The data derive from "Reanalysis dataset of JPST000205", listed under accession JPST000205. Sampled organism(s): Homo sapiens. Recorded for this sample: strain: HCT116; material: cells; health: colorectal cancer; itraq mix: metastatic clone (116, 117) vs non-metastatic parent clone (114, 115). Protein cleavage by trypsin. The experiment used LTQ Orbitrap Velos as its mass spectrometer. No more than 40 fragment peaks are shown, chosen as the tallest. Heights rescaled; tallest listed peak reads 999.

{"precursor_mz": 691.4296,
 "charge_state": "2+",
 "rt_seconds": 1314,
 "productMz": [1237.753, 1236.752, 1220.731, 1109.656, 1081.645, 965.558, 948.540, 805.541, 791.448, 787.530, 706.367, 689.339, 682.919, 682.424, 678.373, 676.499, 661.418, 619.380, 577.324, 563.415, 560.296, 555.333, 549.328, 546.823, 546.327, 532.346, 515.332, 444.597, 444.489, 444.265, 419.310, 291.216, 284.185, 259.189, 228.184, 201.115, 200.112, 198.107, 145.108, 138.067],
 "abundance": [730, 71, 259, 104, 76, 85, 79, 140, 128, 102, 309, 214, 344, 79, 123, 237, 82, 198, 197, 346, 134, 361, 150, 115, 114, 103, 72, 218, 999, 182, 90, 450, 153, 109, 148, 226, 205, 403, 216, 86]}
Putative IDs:
#1 (+144.10)-RFEELK(+144.10)K(+144.10) | very high
Modifications: an iTRAQ 4-plex tag on the N-terminus, an iTRAQ 4-plex tag on K6 and an iTRAQ 4-plex tag on K7
Formula: C55[13C]9H108N15[15N]3O15
Mass error: -0.6 ppm
Share of listed intensity explained: 41%
Bond coverage: 5 of 6
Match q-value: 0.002
From protein: IST1 homolog (IST1, P53990)
Neutral mass: 1380.845 Da
Residues the ladder does not order: F2-E3
Identified fragments:
145.108	cleaved tag
291.216	y1
515.332	ELK(+144.10) internal
546.327	b6^2
546.823	b6^2 M+1
549.328	a3
560.296	b3-NH3
563.415	y2
577.324	b3
676.499	y3
678.373	a4
682.424	parent-H2O^2
682.919	parent-NH3^2
689.339	b4-NH3
706.367	b4
787.530	y4-H2O
805.541	y4
1081.645	y6